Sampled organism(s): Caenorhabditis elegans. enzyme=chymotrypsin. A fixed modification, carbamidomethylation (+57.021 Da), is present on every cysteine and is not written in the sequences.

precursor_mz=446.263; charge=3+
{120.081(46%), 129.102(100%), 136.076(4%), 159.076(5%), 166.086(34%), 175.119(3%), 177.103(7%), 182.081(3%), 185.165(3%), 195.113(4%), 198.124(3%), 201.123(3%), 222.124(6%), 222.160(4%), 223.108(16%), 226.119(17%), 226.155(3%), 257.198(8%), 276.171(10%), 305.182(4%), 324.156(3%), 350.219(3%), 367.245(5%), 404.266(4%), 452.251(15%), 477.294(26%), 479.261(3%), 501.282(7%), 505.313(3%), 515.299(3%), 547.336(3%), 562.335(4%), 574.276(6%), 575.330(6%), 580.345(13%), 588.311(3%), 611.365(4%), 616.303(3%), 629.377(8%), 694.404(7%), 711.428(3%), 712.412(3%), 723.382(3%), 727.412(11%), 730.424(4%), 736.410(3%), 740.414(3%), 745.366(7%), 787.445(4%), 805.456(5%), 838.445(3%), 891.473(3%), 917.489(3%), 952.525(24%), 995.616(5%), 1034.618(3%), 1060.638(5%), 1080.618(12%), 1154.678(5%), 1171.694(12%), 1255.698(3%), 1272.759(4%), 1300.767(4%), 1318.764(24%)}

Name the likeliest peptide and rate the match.
QKKPQFKKTGF
Probability: 0.99

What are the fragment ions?
120.08 b2-H2O 2+, 166.09 y1, 952.53 y8, 223.11 y2, 452.25 y4, 580.35 y5, 1171.69 b10, 1080.62 y9, 727.41 y6, 629.38 int. PQFKK, 501.28 int. KPQF, 367.25 b3-H2O, 1154.68 b10-NH3, 995.62 b8-H2O, 730.42 int. PQFKKT, 404.27 int. FKK, 562.34 y5-H2O, 838.45 y7-NH3, 505.31 int. FKKT, 740.41 b6-NH3, 324.16 y3

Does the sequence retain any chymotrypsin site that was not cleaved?
1, located after F6.

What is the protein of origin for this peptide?
Nucleolin homolog 1 (nucl-1, O45181), residues 784 to 794.